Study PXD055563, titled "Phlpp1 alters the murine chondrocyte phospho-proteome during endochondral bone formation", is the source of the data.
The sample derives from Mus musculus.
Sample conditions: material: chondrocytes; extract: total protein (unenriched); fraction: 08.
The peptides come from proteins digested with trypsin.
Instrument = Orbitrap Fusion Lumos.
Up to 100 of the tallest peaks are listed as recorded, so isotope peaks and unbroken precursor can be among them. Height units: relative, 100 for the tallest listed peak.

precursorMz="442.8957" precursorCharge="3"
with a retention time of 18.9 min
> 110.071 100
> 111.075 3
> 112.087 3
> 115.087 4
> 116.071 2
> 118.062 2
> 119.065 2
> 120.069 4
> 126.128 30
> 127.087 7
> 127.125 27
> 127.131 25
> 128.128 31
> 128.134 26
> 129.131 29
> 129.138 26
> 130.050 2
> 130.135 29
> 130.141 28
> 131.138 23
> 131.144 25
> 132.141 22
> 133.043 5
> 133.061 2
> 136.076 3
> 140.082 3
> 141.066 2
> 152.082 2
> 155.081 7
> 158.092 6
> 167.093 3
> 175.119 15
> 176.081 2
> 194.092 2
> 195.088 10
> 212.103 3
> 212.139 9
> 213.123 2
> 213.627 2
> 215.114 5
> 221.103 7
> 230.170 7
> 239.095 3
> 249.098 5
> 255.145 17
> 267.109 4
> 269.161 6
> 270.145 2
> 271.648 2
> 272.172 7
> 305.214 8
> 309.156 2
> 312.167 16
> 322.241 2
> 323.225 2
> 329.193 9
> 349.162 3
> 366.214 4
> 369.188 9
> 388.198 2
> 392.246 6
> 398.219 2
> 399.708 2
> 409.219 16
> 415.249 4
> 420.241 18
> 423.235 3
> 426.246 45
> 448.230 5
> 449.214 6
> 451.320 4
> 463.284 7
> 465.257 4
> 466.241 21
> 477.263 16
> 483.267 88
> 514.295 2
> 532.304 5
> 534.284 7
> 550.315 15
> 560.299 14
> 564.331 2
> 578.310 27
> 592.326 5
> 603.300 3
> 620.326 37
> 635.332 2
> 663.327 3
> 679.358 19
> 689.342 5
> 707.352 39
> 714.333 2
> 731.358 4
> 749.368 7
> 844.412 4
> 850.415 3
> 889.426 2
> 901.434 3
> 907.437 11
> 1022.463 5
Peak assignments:
y1 +R: 175.12
y2 +P: 272.17
y3 +G: 329.19
y4 +P: 426.25
y4++: 213.63
y5 +G: 483.27
y6 +H: 620.33
y7 +E: 749.37
y8 +T: 850.42
y9 +G: 907.44
b1 +[+304.2071]-D: 420.24
b2 +G: 477.26
b3 +T: 578.31
b4 +E: 707.35
b5 +H: 844.41
b6 +G: 901.43
y1-NH3: 158.09
y2-NH3: 255.15
y3-NH3: 312.17
y4-NH3: 409.22
y5-NH3: 466.24
y6-NH3: 603.30
y7-H2O: 731.36
y9-H2O: 889.43
b3-H2O: 560.30
b4-H2O: 689.34
a1: 392.25
a3: 550.32
a4: 679.36
int GP-CO: 127.09
int GP: 155.08
int HG-CO: 167.09
int HG: 195.09
int GPG: 212.10
int EH-H2O: 249.10
int EH: 267.11
int GPGP: 309.16
int HGPG: 349.16
imm(H): 110.07
imm(R-NH3): 112.09
tag ion: 305.21
reporter: 126.13
reporter: 127.13
reporter: 127.13
reporter: 128.13
reporter: 128.13
reporter: 129.13
reporter: 129.14
reporter: 130.14
reporter: 130.14
reporter: 131.14
reporter: 131.14
reporter: 132.14
imm(H) 13C: 111.08
Putative peptide: [+304.2071]-DGTEHGPGPR, very strong, 99%
Molecular formula: C49[13C]7H88N16[15N]2O19
Theoretical neutral mass: 1325.6649 Da
Precursor mass error: +0.3 ppm
Matched intensity: 85%
Bonds covered: 9 of 9
Protein: 7SK snRNA methylphosphate capping enzyme (Mepce, Q8K3A9)
Residues whose order the peaks leave open: none